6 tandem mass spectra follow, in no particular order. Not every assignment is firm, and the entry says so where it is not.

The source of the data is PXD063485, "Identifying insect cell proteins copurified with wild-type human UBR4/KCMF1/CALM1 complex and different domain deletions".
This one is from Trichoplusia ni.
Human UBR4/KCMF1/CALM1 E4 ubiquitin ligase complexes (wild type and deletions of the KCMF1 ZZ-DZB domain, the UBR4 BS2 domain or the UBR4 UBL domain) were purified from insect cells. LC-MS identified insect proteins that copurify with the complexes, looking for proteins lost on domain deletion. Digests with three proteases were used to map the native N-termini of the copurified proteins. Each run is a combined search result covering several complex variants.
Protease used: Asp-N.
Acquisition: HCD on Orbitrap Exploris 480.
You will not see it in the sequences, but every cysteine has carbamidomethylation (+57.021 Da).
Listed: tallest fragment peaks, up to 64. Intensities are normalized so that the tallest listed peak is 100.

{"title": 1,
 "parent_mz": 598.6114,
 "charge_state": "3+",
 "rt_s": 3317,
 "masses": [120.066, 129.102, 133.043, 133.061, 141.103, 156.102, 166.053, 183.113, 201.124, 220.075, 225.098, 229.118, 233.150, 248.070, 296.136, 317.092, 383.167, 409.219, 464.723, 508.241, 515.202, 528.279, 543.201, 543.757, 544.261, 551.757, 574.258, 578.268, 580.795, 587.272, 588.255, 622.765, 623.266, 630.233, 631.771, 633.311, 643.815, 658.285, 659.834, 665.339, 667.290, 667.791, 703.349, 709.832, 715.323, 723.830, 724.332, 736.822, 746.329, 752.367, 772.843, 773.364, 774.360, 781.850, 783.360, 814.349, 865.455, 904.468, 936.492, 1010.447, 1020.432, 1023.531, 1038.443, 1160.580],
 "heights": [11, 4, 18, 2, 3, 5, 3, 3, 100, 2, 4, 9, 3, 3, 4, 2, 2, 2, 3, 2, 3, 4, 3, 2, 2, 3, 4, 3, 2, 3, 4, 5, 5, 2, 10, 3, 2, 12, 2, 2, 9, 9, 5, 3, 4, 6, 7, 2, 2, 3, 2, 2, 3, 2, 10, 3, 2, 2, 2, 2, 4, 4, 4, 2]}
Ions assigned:
120.07 y1 +T
233.15 y2 +L
528.28 y5 +HSA
665.34 y6 +H
752.37 y7 +S
865.46 y8 +L
936.49 y9 +A
1023.53 y10 +S
1160.58 y11 +H
580.80 y11^2
659.83 y13^2 +SA
703.35 y14^2 +S
783.36 y15^2 +C
229.12 b2 +DI
774.36 y15-H2O^2
736.82 b14-H2O^2
201.12 a2
220.08 internal-CS-CO
225.10 internal-HS
248.07 internal-CS
296.14 internal-SAH
383.17 internal-SSAH
409.22 internal-HSAL
133.04 C(cam) immonium
Assignment: DICSSAHSALSHHSALT - very strong, 99%
Precursor error: -2.2 ppm | Share of listed intensity explained: 56% | Source protein: non-specific serine/threonine protein kinase (LOC113495656, A0A7E5VPP5) | Location: 472-488

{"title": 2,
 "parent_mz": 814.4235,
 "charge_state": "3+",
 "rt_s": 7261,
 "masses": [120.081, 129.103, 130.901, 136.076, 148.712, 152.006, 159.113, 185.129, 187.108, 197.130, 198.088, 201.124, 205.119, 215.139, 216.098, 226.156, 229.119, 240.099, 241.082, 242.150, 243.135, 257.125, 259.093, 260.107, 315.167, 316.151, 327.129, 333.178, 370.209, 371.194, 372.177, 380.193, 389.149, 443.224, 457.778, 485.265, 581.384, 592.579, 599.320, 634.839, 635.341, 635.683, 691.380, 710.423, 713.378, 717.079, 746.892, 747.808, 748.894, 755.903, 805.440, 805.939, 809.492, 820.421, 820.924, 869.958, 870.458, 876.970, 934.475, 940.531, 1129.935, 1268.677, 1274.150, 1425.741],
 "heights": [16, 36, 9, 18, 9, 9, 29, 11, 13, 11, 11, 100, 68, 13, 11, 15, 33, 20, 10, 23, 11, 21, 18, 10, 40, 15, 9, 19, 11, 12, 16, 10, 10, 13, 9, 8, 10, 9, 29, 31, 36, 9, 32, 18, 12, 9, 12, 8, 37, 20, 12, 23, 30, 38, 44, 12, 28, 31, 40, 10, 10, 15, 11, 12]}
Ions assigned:
205.12 y2 +SV
333.18 y3 +Q
229.12 b2 +DI
809.49 b7
1425.74 b12
713.38 b12^2
748.89 b13^2 +A
805.44 b14^2 +L
869.96 b15^2 +E
934.48 b16^2 +E
187.11 y2-H2O
315.17 y3-H2O
316.15 y3-NH3
443.22 y4-H2O
201.12 a2
370.21 internal-LQQ
371.19 internal-ELQ
372.18 internal-LEE
389.15 internal-MQE
485.27 internal-LEEL
710.42 internal-PKKNIE
Assignment: DIPKKNIEVMQEALEELQQSV - strong, 90%
Precursor error: -1.3 ppm | Share of listed intensity explained: 41% | Source protein: Nucleolar protein 56 (LOC113494788, A0A7E5VL44) | Location: 414-434

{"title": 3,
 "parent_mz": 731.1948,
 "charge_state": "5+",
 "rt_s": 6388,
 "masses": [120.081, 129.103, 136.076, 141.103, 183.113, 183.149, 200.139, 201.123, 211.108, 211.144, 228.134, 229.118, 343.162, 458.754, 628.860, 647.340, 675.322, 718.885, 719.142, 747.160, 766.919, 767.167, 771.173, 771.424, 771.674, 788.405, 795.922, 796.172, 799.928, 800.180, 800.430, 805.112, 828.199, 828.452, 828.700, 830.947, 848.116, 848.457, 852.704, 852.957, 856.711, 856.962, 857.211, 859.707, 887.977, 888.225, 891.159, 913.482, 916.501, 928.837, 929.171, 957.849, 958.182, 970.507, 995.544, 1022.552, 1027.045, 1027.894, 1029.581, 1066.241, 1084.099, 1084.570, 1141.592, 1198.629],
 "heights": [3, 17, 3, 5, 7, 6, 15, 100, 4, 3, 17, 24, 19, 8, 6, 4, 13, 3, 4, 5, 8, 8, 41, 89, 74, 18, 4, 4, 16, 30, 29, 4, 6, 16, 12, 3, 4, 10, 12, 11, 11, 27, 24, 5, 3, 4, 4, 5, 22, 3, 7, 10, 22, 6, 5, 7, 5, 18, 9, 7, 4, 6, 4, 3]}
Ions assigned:
675.32 y5
788.41 y6 +I
916.50 y7 +K
458.75 y7^2
1029.58 y8 +I
628.86 y10^2 +NL
805.11 y21^3
928.84 y24^3 +NKE
957.85 y25^3 +S
995.54 y26^3 +L
1027.89 y27^3 +P
1066.24 y28^3 +D
229.12 b2 +DL
343.16 b3 +N
211.11 b2-H2O
201.12 a2
929.17 y24^3 13C
958.18 y25^3 13C
Assignment: DLNLDPLSNKEAVKRIVTGGCDNLIKIWREQG - strong, 90%
Precursor error: +4.7 ppm | Share of listed intensity explained: 34% | Source protein: Protein SEC13 homolog (LOC113505023, A0A7E5WRE9) | Location: 166-197

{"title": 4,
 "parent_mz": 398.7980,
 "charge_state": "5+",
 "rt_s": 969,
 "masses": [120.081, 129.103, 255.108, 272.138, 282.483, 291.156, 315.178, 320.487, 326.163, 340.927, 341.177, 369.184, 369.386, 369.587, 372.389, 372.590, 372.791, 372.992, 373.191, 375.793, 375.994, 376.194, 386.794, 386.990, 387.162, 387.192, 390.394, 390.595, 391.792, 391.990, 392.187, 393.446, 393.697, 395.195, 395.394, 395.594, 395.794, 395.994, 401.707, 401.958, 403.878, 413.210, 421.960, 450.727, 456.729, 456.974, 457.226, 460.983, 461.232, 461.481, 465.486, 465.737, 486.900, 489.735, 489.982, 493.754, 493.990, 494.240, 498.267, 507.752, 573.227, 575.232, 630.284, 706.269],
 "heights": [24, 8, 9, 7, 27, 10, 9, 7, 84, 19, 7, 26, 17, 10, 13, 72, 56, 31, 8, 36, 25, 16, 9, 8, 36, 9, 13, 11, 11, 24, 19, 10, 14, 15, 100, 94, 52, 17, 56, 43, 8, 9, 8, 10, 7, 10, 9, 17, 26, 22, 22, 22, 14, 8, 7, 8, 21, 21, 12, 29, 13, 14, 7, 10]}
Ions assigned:
326.16 y7^3
375.79 y14^5
272.14 b2 +DR
387.16 b3 +D
630.28 b5 +KD
393.70 b6^2 +R
507.75 b8^2 +VE
255.11 b2-NH3
395.20 precursor-H2O^5
395.39 precursor-NH3^5
375.99 y14^5 13C
376.19 y14^5 13C2
395.59 precursor-NH3^5 13C
395.79 precursor-NH3^5 13C2
395.99 precursor-NH3^5 13C3
Assignment: DRDKDRVENRERDRM - strong, 90%
Precursor error: -1.1 ppm | Share of listed intensity explained: 39% | Source protein: Protein PRRC2C-like (LOC113493000, A0A7E5VE28) | Location: 424-438

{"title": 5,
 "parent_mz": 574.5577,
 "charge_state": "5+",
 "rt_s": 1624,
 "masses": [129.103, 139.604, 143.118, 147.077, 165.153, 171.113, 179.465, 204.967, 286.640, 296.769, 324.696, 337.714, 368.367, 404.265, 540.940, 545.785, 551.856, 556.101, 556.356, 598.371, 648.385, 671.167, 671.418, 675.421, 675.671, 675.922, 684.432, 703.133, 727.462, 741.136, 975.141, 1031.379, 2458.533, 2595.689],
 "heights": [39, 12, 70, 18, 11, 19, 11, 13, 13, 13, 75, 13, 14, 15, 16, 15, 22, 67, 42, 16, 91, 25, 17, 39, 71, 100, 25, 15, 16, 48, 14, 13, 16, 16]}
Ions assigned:
404.27 y3 +TRK
648.39 y5 +PF
324.70 y5^2
171.11 b2 +AV
598.37 b6
741.14 b22^3
129.10 y1-H2O
671.42 y11-H2O^2
143.12 a2
Assignment: AVGKNKGLSKGGKKGVKKKIVDPFTRK - weak, 60%

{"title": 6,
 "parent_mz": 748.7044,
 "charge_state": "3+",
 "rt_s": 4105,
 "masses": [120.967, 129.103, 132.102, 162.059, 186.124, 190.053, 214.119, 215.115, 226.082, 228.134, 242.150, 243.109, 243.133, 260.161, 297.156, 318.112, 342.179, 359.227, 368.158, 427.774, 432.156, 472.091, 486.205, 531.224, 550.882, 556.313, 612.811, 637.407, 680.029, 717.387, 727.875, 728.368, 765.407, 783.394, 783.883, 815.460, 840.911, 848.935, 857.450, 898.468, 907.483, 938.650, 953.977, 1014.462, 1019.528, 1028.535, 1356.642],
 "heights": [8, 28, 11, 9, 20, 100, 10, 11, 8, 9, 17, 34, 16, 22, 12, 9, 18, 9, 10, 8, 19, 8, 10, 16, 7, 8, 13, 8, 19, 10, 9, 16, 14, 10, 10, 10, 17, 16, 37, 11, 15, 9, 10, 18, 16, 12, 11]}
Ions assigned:
132.10 y1 +L
260.16 y2 +Q
359.23 y3 +V
815.46 y7
857.45 y15^2
190.05 b1 +[+42.0106]-M[+15.9949]
318.11 b2 +Q
432.16 b3 +N
531.22 b4 +V
242.15 y2-H2O
243.13 y2-NH3
848.94 y15-NH3^2
898.47 y16-NH3^2
1019.53 y18-NH3^2
368.16 b3-CH4SO
162.06 a1
186.12 internal-NV-CO
214.12 internal-NV
215.12 internal-QN-CO
228.13 internal-NI
243.11 internal-QN
342.18 internal-QNV
Assignment: [+42.0106]-M[+15.9949]QNVGQSENRNIDKVNVQL - strong, 90%
Precursor error: -2.3 ppm | Share of listed intensity explained: 59% | Source protein: Ankyrin repeat domain-containing protein 17 isoform X1 (LOC113496677, A0A7E5VUF2) | Location: 1-19